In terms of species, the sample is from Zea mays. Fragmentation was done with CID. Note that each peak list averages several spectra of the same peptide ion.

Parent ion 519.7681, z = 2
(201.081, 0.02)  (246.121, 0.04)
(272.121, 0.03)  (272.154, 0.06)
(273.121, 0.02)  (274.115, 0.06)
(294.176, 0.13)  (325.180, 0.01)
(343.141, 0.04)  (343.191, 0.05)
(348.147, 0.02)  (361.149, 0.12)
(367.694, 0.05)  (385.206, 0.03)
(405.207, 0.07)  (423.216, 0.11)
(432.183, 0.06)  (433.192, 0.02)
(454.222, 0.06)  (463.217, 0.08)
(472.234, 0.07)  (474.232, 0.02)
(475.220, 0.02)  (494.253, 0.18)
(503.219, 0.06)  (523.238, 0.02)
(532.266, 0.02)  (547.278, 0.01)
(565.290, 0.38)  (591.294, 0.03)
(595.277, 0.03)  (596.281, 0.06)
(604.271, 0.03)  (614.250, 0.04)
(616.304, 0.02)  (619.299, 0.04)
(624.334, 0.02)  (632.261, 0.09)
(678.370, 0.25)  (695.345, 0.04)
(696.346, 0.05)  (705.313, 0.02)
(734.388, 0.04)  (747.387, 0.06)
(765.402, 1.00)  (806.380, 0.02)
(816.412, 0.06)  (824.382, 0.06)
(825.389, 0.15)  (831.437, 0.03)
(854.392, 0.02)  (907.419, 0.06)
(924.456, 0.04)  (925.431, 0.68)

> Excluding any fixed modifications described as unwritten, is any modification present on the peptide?
Yes, record carbamidomethylation on C2.

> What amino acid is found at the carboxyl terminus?
K, lysine.

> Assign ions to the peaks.
  294.176 y2 +FK
  423.216 y3 +E
  494.253 y4 +A
  565.290 y5 +A
  678.370 y6 +L
  765.402 y7 +S
  925.431 y8 +C[Carbamidomethyl]
  463.217 y8^2
  274.115 b2 +IC[Carbamidomethyl]
  361.149 b3 +S
  474.232 b4 +L
  616.304 b6 +AA
  405.207 y3-18
  547.278 y5-18
  747.387 y7-18
  907.419 y8-18
  343.141 b3-18
  246.121 a2
  201.081 internal AE
  272.121 internal AAE
  272.154 internal SLA
  343.191 internal SLAA
  348.147 internal AEF
  385.206 internal LAAE
  432.183 internal C[Carbamidomethyl]SLA
  433.192 internal C[Carbamidomethyl]SLA+i

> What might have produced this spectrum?
IC[Carbamidomethyl]SLAAEFK
Certainty: 0.99

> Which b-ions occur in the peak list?
b2, b3, b4 and b6.

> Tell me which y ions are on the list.
y2, y3, y4, y5, y6, y7 and y8.